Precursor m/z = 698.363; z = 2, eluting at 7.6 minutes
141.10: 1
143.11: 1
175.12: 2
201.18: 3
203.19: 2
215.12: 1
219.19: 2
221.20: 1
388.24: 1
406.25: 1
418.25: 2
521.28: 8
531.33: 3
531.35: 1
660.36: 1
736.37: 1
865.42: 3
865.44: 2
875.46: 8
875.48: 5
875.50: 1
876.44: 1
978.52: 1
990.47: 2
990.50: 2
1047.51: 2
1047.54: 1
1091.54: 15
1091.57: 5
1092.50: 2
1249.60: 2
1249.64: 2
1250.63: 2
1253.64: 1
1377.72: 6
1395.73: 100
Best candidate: [iTRAQ8plex]-TDSQEISVGR (secure)
Molecular formula: C50[13C]7H98N17[15N]O22
Monoisotopic mass: 1394.7308 Da
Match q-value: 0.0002
Source protein: Legume lectin domain-containing protein (Ahy_A09g041451, A0A445BCT0)
Residues: 61-70
Taxon: Arachis hypogaea
Residues the ladder does not order: S3-Q4, S7-G9
Peak labels: 175.12 is y1+, 215.12 is y2-NH3+, 418.25 is y4+, 521.28 is b2+, 531.33 is y5+, 660.36 is y6+, 736.37 is b4+, 865.42 is b5+, 875.46 is y8+, 978.52 is b6+, 990.50 is y9+, 1047.54 is b7-H2O+, 1395.73 is precursor+

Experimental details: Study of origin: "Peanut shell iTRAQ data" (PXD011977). Material from Arachis hypogaea was analysed. Conditions of this sample: run type: fraction series; material: shell; extract: high-pH reversed-phase peptide fraction; itraq channels: mixed treatment conditions. The protease used was trypsin. The mass spectrometer used for acquisition was TripleTOF 5600.